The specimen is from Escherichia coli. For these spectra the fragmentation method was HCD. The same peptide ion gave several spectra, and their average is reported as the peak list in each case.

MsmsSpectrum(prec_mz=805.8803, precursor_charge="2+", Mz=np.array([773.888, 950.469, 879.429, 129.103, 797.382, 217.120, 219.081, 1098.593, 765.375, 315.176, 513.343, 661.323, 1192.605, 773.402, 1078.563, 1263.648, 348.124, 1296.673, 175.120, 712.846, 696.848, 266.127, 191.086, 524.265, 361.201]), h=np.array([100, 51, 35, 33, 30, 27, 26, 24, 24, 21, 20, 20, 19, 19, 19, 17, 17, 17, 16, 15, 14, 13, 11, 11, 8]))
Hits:
  M[Oxidation]AEANKAFAHYRW | 0.99
Mods: oxidation on M1 | Elemental formula: C73H103N21O19S | Cleavages seen: 6 of 12 | Organism: Escherichia coli
Matched peaks: 773.888 [precursor-CH4SO²⁺]; 797.382 [precursor-NH3²⁺]; 219.081 [b2]; 1192.605 [y9]; 1078.563 [y8]; 1263.648 [y10]; 348.124 [b3]; 696.848 [y11²⁺]; 191.086 [a2]; 524.265 [y3]; 361.201 [y2]